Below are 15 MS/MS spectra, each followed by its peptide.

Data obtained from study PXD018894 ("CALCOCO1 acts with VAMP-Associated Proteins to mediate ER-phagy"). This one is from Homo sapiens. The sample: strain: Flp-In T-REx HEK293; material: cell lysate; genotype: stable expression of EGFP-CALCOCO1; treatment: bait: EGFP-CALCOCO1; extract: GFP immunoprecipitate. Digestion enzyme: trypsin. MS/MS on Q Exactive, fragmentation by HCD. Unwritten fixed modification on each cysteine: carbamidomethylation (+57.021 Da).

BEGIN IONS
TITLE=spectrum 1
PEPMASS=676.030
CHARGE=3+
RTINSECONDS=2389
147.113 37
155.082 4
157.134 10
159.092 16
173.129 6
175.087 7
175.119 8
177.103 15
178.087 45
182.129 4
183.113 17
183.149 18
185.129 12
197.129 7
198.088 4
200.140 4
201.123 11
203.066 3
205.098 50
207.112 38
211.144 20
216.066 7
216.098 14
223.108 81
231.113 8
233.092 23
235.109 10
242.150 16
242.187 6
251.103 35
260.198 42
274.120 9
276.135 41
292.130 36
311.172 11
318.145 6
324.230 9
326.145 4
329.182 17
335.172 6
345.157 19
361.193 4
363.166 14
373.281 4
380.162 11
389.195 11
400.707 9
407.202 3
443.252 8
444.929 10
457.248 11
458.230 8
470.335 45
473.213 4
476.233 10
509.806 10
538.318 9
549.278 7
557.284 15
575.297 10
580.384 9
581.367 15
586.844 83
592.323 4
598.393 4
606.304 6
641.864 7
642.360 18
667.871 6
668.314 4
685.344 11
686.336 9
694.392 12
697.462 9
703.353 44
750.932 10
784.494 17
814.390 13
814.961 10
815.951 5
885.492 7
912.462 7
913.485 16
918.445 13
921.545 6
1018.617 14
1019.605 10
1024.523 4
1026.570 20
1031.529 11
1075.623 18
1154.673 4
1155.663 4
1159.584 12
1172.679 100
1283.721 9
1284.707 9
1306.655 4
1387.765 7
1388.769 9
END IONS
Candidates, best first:
* YSFGALSQPGPHSVQPLLK (0.99)
Modified residues: none; Measured neutral mass: 2025.068 Da
Fragment ions: y1 147.113; y2 260.198; y3 373.281; y4 470.335; y5 598.393; y6 697.462; y7 784.494; y8 921.545; y9++ 509.806; y10 1075.623; y10++ 538.318; y11 1172.679; y11++ 586.844; y13 1387.765; y13++ 694.392; y14++ 750.932; y16++ 814.961; b2 251.103; y2-H2O 242.187; y5-NH3 581.367; y11-H2O 1154.673; y11-NH3 1155.663; y12-NH3 1283.721; y12-H2O++ 641.864; y12-NH3++ 642.360; b2-H2O 233.092; b3-H2O 380.162; a2 223.108; internal PG 155.082; internal AL-CO 157.134; internal LS-CO 173.129; internal FG-CO 177.103; internal LS-H2O 183.113; internal PL-CO 183.149; internal AL 185.129; internal SQ-H2O 198.088; internal LS 201.123; internal FG 205.098; internal SF-CO 207.112; internal PL 211.144; internal SQ 216.098; internal SF 235.109; internal GAL 242.150; internal SFG-H2O 274.120; internal FGA 276.135; internal SFG 292.130; internal LSQ-H2O 311.172; internal PLL 324.230; internal LSQ 329.182; internal SFGA 363.166; internal PGPH 389.195; internal PHSVQ 549.278; internal PGPHSV 575.297; y13 iso1 1388.769

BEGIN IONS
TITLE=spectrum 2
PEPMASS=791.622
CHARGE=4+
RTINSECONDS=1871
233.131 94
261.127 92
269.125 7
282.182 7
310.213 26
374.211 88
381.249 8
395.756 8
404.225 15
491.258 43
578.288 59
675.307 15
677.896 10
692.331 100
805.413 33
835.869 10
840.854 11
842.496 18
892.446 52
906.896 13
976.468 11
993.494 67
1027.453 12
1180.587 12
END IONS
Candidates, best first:
* M(+15.99)LLAAGSAASGNNHRDDDTASVTSLNSSATGR (0.90)
Modified residues: oxidation on M1; Measured neutral mass: 3162.459 Da
Fragment ions: y4 404.225; y5 491.258; y6 578.288; y7 692.331; y8 805.413; y9 892.446; y10 993.494; b2 261.127; b3 374.211; b18++ 906.896; y7-NH3 675.307; y10-NH3 976.468; b3-CH4SO 310.213; b4-CH4SO 381.249; b21-H2O++ 1027.453; a2 233.131

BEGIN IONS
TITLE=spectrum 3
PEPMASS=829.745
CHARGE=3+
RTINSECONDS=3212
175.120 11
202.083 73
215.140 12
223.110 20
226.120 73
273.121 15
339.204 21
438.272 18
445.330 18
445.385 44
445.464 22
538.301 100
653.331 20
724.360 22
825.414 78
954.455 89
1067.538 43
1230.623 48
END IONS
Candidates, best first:
* SNAPQIVAEM(+15.99)LSYLETADYSIR (0.90)
Modified residues: oxidation on M10; Measured neutral mass: 2486.213 Da
Fragment ions: y1 175.120; y4 538.301; y5 653.331; y6 724.360; y7 825.414; y8 954.455; y9 1067.538; y10 1230.623; b2 202.083; b3 273.121; internal PQ 226.120; internal PQI 339.204; internal PQIV 438.272

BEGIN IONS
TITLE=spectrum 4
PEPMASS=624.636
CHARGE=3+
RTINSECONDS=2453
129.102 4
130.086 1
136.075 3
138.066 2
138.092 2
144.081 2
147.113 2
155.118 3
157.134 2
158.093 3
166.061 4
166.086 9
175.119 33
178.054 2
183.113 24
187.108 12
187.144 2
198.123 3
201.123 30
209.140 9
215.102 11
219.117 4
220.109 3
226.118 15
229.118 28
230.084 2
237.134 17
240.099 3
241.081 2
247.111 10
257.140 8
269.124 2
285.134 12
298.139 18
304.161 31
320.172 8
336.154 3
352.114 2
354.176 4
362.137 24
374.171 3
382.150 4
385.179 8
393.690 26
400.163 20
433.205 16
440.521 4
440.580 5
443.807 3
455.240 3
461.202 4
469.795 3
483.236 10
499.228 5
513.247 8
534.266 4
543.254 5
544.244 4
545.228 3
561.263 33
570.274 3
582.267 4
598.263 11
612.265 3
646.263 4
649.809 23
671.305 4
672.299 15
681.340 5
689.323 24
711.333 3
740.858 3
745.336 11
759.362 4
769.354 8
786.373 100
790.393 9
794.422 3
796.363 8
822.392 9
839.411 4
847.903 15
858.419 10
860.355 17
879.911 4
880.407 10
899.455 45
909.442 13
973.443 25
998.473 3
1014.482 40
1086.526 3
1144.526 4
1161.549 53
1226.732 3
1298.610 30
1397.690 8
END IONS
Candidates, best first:
* IDVM(+15.99)VHFDLPQQEER (0.99)
Modified residues: oxidation on M4; Measured neutral mass: 1870.886 Da
Fragment ions: y1 175.119; y2 304.161; y3 433.205; y4 561.263; y5 689.323; y6 786.373; y6++ 393.690; y7 899.455; y8 1014.482; y9 1161.549; y10 1298.610; y10++ 649.809; y11 1397.690; y13++ 822.392; y14++ 879.911; b2 229.118; b7 858.419; b8 973.443; b9 1086.526; y1-NH3 158.093; y4-H2O 543.254; y5-H2O 671.305; y5-NH3 672.299; y5-H2O++ 336.154; y6-NH3 769.354; y6-NH3++ 385.179; y8-NH3++ 499.228; y9-NH3 1144.526; y13-CH4SO++ 790.393; y14-CH4SO++ 847.903; b7-CH4SO 794.422; b8-CH4SO 909.442; a2 201.123; internal DV-CO 187.108; internal PQ-CO 198.123; internal VH-CO 209.140; internal DV 215.102; internal VM(+15.99)-CO 219.117; internal PQ 226.118; internal VH 237.134; internal VM(+15.99) 247.111; internal HF-CO 257.140; internal HF 285.134; internal PQQ 354.176; internal DVM(+15.99) 362.137; internal HFD 400.163; internal DVM(+15.99)V 461.202; internal VM(+15.99)VH 483.236; internal HFDL 513.247; internal PQQEE 612.265

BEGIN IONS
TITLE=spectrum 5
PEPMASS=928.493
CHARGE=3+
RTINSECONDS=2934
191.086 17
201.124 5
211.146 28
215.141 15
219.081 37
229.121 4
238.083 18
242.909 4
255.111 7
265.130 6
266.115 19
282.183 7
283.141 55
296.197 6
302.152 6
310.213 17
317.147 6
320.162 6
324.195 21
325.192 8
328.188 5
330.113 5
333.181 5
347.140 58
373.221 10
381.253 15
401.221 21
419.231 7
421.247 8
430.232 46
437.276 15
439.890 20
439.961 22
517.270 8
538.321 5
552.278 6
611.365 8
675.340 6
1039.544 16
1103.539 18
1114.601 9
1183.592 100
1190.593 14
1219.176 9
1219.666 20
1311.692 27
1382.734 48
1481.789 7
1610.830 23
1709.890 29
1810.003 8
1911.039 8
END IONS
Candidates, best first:
* M(+15.99)AQPIVAFTVVEVAKPNIGENWPTR (0.90)
Modified residues: oxidation on M1; Measured neutral mass: 2782.457 Da
Fragment ions: y3 373.221; y10 1183.592; y11 1311.692; y12 1382.734; y13 1481.789; y14 1610.830; y15 1709.890; y22++ 1219.176; b2 219.081; b3 347.140; b3-CH4SO 283.141; b3-NH3 330.113; a2 191.086; internal TV 201.124; internal PI 211.146; internal VE 229.121; internal AFT-H2O 302.152; internal PIV 310.213; internal AFT 320.162; internal VVE 328.188; internal PIVA 381.253; internal VAFT 419.231

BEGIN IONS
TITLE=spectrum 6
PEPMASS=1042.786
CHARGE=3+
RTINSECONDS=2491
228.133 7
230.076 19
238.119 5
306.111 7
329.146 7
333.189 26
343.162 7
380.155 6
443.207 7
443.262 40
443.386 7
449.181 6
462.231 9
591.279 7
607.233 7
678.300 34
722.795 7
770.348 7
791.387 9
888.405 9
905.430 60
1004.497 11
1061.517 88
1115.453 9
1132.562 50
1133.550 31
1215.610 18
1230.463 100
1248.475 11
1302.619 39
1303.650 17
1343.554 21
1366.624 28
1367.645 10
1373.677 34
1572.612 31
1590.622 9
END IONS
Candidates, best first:
* EPGGGSFRDDDDINDVASM(+15.99)AGVNLSEESAR (0.90)
Modified residues: oxidation on M19; Measured neutral mass: 3125.336 Da
Fragment ions: y3 333.189; y4 462.231; y5 591.279; y6 678.300; y7 791.387; y8 905.430; y9 1004.497; y10 1061.517; y11 1132.562; y13 1366.624; b12 1248.475; b15 1590.622; y8-NH3 888.405; y13-CH4SO 1302.619; b5-H2O 380.155; b8-H2O 770.348; b11-H2O 1115.453; b12-H2O 1230.463; b13-H2O 1343.554; b15-H2O 1572.612; internal IN 228.133; internal ND 230.076; internal ASM(+15.99) 306.111; internal NDV 329.146; internal DIN 343.162

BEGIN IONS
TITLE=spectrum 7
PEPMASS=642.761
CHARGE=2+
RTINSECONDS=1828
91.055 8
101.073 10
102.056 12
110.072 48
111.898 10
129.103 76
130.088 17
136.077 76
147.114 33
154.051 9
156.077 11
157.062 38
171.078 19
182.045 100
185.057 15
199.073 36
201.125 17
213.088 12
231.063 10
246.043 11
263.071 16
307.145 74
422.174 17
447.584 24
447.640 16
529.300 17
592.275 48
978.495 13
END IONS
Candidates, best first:
* DM(+15.99)EDSVGLDCK (0.99)
Modified residues: oxidation on M2; Measured neutral mass: 1283.507 Da
Fragment ions: y1 147.114; y2 307.145; y3 422.174; y5 592.275; b2 263.071; y1-H2O 129.103; y1-NH3 130.088; b2-CH4SO 199.073; imm E 102.056

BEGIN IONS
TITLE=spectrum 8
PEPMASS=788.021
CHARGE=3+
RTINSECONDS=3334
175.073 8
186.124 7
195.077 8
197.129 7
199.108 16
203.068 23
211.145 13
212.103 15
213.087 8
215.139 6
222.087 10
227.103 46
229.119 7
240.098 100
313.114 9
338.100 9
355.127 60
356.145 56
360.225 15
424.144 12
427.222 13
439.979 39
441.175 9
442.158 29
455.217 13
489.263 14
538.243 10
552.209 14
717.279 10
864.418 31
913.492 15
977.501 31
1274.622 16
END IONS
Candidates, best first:
* (-17.03)-QQDSQPEEVM(+15.99)DVLEM(+15.99)VENVK (0.90)
Modified residues: cyclisation to pyroglutamate on the N-terminus, oxidation on M10 and oxidation on M15; Measured neutral mass: 2361.041 Da
Fragment ions: y3 360.225; y4 489.263; y7 864.418; y8 977.501; b2 240.098; b3 355.127; b4 442.158; b2-H2O 222.087; b3-NH3 338.100; b4-H2O 424.144; b5-H2O 552.209; a2 212.103; internal DS-CO 175.073; internal PE-CO 199.108; internal DS 203.068; internal PE 227.103; internal EV 229.119; internal PEE 356.145; internal PEEV 455.217; internal PEEVM(+15.99)D 717.279

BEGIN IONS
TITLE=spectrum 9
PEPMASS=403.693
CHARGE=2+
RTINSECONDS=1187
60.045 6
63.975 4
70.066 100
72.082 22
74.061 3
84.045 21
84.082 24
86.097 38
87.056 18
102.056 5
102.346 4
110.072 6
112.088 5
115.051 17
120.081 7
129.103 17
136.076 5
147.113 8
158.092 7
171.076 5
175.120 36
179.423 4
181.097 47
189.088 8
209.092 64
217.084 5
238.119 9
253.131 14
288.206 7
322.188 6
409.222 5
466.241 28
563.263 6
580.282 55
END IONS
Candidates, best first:
* EPGGGSFR (0.98)
Modified residues: none; Measured neutral mass: 805.371 Da
Fragment ions: y1 175.120; y2 322.188; y3 409.222; y4 466.241; y6 580.282; y1-NH3 158.092; y5-H2O++ 253.131; y6-NH3 563.263; b2-H2O 209.092; a1 102.056; internal GG-CO 87.056; internal GG 115.051; imm S 60.045; imm P 70.066; imm E-H2O 84.045; imm R-NH3 112.088; imm F 120.081

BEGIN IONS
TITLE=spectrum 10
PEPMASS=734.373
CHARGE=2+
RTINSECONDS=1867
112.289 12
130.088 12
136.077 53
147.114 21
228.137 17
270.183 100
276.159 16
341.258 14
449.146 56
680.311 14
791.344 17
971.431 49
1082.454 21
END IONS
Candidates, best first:
* VGLVQYQSTSEEK (0.90)
Modified residues: none; Measured neutral mass: 1466.731 Da
Fragment ions: y1 147.114; y2 276.159; y6 680.311; y8 971.431; b3 270.183; y1-NH3 130.088; y7-NH3 791.344; y9-NH3 1082.454; internal VQ 228.137; imm Y 136.077

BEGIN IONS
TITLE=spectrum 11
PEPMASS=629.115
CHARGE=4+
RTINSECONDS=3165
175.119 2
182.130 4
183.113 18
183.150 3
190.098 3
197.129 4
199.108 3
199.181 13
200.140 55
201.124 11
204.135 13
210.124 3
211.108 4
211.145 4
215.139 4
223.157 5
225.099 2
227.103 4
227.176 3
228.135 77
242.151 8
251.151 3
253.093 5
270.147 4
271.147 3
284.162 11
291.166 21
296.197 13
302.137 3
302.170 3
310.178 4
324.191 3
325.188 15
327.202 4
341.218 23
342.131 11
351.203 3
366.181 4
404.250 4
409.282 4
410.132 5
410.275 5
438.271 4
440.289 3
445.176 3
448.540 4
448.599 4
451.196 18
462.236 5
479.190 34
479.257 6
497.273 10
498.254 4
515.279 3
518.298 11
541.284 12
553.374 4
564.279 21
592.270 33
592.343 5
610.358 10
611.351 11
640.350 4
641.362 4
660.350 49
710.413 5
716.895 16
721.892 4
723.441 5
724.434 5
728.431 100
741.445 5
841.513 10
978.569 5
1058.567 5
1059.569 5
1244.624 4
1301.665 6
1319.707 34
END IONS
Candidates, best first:
* QVVSTLLINIIPEDHIPLNLSGK (0.99)
Modified residues: none; Measured neutral mass: 2512.431 Da
Fragment ions: y2 204.135; y3 291.166; y4 404.250; y5 518.298; y7 728.431; y8 841.513; y9 978.569; y12 1319.707; y12++ 660.350; y13++ 716.895; b2 228.135; b3 327.202; b5 515.279; b7 741.445; y7-H2O 710.413; b2-H2O 210.124; b2-NH3 211.108; b3-NH3 310.178; b5-H2O 497.273; b5-NH3 498.254; b6-H2O 610.358; b7-H2O 723.441; b7-NH3 724.434; a2 200.140; internal LS-H2O 183.113; internal IP-CO 183.150; internal TL-H2O 197.129; internal PE-CO 199.108; internal LL-CO 199.181; internal LS 201.124; internal IP 211.145; internal TL 215.139; internal HI-CO 223.157; internal DH-CO 225.099; internal PE 227.103; internal LL 227.176; internal HI 251.151; internal DH 253.093; internal STL-H2O 284.162; internal STL 302.170; internal PLN 325.188; internal LIN 341.218; internal PED 342.131; internal NIIP 438.271; internal PEDH 479.190; internal PEDHI 592.270

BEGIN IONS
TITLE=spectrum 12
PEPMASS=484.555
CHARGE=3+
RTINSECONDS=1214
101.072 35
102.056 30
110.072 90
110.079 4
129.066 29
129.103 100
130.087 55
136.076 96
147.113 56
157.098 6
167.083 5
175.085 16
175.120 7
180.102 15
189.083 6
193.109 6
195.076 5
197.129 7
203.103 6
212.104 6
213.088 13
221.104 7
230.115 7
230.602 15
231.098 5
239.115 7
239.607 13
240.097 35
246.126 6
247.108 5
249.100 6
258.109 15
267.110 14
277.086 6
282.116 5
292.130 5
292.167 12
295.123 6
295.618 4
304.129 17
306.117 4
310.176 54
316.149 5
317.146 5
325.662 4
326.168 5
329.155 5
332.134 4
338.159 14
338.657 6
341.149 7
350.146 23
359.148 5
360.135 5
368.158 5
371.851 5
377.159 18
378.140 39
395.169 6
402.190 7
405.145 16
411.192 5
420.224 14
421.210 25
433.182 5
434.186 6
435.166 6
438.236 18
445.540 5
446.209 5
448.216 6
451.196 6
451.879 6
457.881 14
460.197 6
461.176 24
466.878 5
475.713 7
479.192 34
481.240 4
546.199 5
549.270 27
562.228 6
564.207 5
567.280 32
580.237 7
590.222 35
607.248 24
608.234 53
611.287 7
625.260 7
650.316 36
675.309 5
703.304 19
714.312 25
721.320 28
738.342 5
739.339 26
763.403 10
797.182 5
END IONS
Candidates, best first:
* QEHTELM(+15.99)EQYK (0.99)
Modified residues: oxidation on M7; Measured neutral mass: 1450.643 Da
Fragment ions: y1 147.113; y2 310.176; y3 438.236; y4 567.280; y5 714.312; b2 258.109; b3 395.169; b5 625.260; b6 738.342; y1-H2O 129.103; y1-NH3 130.087; y2-H2O 292.167; y3-H2O 420.224; y3-NH3 421.210; y4-H2O 549.270; y5-CH4SO 650.316; y6-CH4SO 763.403; b2-H2O 240.097; b3-H2O 377.159; b3-NH3 378.140; b3-H2O++ 189.083; b4-NH3 479.192; b4-H2O++ 239.607; b5-H2O 607.248; b5-NH3 608.234; b5-H2O++ 304.129; b6-NH3 721.320; b7-H2O++ 434.186; a1 101.072; a2 230.115; internal TE-CO 203.103; internal TE-H2O 213.088; internal HT-H2O 221.104; internal TE 231.098; internal HT 239.115; internal EH-H2O 249.100; internal EH 267.110; internal M(+15.99)E 277.086; internal QY 292.130; internal EHT-H2O 350.146; internal EHT 368.158; internal M(+15.99)EQ 405.145; internal HTEL 481.240; imm E 102.056; imm H 110.072; imm Y 136.076

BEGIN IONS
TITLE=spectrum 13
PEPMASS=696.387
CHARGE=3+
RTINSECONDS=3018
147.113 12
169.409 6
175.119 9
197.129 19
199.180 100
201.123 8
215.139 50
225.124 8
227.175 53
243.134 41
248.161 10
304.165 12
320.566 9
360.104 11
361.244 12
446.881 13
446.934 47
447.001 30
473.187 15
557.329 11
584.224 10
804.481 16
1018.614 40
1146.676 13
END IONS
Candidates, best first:
* ILELEDDIQTISEKVLTK (0.90)
Modified residues: none; Measured neutral mass: 2086.139 Da
Fragment ions: y1 147.113; y2 248.161; y3 361.244; y7 804.481; y9 1018.614; y10 1146.676; b2 227.175; a2 199.180; internal TI-H2O 197.129; internal IS 201.123; internal TI 215.139; internal LE-H2O 225.124; internal LE 243.134; internal EDD 360.104; internal LEDD 473.187

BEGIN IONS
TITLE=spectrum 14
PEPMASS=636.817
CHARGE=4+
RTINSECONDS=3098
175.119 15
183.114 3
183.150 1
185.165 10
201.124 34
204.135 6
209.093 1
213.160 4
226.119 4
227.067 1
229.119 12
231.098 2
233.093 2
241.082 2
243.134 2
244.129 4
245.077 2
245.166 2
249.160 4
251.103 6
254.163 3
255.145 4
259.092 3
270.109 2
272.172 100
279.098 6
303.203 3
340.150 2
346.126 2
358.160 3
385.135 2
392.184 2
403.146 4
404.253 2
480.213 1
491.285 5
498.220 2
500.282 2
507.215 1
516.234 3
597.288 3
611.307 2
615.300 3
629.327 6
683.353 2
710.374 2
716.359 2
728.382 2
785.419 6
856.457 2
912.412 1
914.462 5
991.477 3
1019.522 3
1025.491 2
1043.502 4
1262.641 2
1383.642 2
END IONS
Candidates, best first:
* VLGTEDLYDYIDKYNIELDPR (0.99)
Modified residues: none; Measured neutral mass: 2543.239 Da
Fragment ions: y1 175.119; y2 272.172; y4 500.282; y5 629.327; y7 856.457; y8 1019.522; y10 1262.641; b2 213.160; b6 615.300; b7 728.382; y2-H2O 254.163; y2-NH3 255.145; b6-H2O 597.288; b7-H2O 710.374; a2 185.165; internal DL-CO 201.124; internal ED-H2O 227.067; internal DL 229.119; internal TE 231.098; internal IE 243.134; internal DK 244.129; internal ED 245.077; internal YD-CO 251.103; internal YD 279.098; internal EDL-H2O 340.150; internal TED 346.126; internal EDL 358.160; internal DLY 392.184; internal GTED 403.146

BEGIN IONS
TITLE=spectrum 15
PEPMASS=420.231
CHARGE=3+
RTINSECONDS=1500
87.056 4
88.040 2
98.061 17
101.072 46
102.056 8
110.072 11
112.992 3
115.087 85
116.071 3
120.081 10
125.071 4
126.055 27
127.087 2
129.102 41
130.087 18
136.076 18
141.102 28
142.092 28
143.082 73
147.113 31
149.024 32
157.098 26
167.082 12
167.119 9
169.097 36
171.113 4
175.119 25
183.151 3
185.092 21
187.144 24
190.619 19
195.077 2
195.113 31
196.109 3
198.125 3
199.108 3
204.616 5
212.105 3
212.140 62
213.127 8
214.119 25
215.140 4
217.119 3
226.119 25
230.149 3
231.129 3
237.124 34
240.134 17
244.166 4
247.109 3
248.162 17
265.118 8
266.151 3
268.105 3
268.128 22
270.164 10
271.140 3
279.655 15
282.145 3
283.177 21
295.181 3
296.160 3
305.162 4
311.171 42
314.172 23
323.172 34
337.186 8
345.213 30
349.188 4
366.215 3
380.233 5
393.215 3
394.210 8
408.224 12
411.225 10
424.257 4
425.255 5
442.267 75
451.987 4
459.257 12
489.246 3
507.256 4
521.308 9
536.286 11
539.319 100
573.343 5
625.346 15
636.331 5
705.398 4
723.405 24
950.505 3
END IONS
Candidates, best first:
* AAAPPQPSPPPTK (0.99)
Modified residues: none; Measured neutral mass: 1257.671 Da
Fragment ions: y1 147.113; y2 248.162; y3 345.213; y4 442.267; y5 539.319; y5++ 270.164; y7 723.405; b2 143.082; b3 214.119; b4 311.171; b5 408.224; b6 536.286; y1-H2O 129.102; y1-NH3 130.087; y2-H2O 230.149; y2-NH3++ 116.071; y4-H2O 424.257; y5-H2O 521.308; y7-H2O 705.398; b2-H2O 125.071; b3-H2O 196.109; a2 115.087; a4 283.177; a5 380.233; internal AAP 240.134; internal APP 266.151; internal PSP 282.145; internal PPT 296.160; internal PPQ 323.172; internal AAPP 337.186; internal PPPT 393.215; internal APPQ 394.210; internal PPQPS 507.256; imm Q 101.072